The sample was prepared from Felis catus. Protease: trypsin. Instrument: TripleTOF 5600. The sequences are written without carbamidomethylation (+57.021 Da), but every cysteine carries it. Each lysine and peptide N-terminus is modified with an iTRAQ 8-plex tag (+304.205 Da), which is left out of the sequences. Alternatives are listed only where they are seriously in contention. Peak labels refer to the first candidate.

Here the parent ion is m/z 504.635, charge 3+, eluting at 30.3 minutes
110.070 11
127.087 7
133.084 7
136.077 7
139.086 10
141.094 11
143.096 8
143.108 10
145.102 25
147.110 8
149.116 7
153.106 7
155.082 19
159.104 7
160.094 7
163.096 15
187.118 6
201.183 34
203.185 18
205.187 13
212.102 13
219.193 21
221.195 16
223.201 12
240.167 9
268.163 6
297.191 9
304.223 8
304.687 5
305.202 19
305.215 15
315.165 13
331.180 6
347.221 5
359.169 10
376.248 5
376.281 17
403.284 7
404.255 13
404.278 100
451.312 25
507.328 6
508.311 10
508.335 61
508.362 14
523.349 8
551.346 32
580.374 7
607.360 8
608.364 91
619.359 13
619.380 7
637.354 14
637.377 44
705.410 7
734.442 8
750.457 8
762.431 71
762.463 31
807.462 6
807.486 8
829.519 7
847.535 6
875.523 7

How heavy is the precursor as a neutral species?
In daltons, 1510.883, from (m/z − 1.00728) × 3.

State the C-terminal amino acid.
Residue: lysine (K).

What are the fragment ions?
451.312: y1 +K, 508.335: y2 +G, 637.377: y3 +E, 750.457: y4 +I, 807.486: y5 +G, 404.278: b1 +V, 551.346: b2 +F, 608.364: b3 +G, 705.410: b4 +P, 762.431: b5 +G, 875.523: b6 +I, 619.359: y3-H2O, 376.281: a1, 523.349: a2, 580.374: a3, 734.442: a5, 212.102: internal GPG, 268.163: internal PGI, 359.169: internal FGPG

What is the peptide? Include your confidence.
VFGPGIEGK
Estimated confidence: 0.99

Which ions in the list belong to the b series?
b1, b2, b3, b4, b5 and b6.

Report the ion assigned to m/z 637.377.
The peak at m/z 637.377 comes from y3, that is, the last 3 residues (EGK), charge 1+.